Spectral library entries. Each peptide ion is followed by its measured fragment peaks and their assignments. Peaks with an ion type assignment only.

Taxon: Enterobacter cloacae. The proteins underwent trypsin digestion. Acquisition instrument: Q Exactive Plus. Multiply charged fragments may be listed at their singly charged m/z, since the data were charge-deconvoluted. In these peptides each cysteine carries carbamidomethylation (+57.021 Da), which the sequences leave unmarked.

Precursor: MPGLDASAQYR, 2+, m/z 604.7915
84.045 8 Imm-Q-NH3
86.097 70 Imm-L/I
88.040 3 Imm-D
101.072 8 Imm-Q
104.053 31 Imm-M
127.087 19 PG-CO internal
136.076 27 Imm-Y
141.066 3 AS-H2O internal
143.118 8 GL-CO internal
155.082 23 PG internal
158.093 5 y1-NH3
159.077 5 AS internal
171.113 3 GL internal
175.119 26 y1
201.106 10 a2
201.124 6 LD-CO internal
229.100 9 b2
229.119 3 LD internal
268.166 16 PGL internal
286.122 11 b3
338.183 4 y2
383.194 10 PGLD internal
454.229 3 PGLDA internal
466.242 3 y3
514.235 5 b5
537.278 9 y4
595.789 4 prec-H2O^2
624.313 21 y5
695.347 37 y6
810.374 55 y7
923.459 11 y8
980.481 69 y9
1077.534 100 y10
Confidence: almost certain

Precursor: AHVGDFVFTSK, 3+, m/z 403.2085
84.081 19 Imm-K-NH3
88.040 4 Imm-D
110.072 27 Imm-H
120.081 100 Imm-F
129.103 32 y1-H2O
130.087 9 y1-NH3
147.113 16 y1
181.109 2 a2
209.104 20 b2
216.134 7 y2-H2O
234.145 25 y2
241.634 5 y4^2
308.171 8 b3
335.193 19 y3
409.184 3 HVGD internal
462.210 4 b5-H2O
464.251 9 y4-H2O
480.221 18 b5
482.263 33 y4
581.334 2 y5
599.295 22 a6
627.285 45 b6
Confidence: almost certain

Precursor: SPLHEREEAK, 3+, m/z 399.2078
84.045 9 Imm-E-H2O
84.082 100 Imm-K-NH3
86.097 15 Imm-L/I
101.108 2 Imm-K
102.056 16 Imm-E
110.072 44 Imm-H
112.088 3 Imm-R-NH3
129.103 36 y1-H2O
130.087 9 y1-NH3
147.113 10 y1
157.098 17 a2
185.093 8 b2
218.150 9 y2
280.168 3 b3-H2O
337.848 3 y8^3
381.195 4 y6^2
440.720 4 y7-H2O^2
761.377 5 y6
898.441 46 y7
978.467 5 b8
1011.526 43 y8
1108.583 12 y9
Confidence: almost certain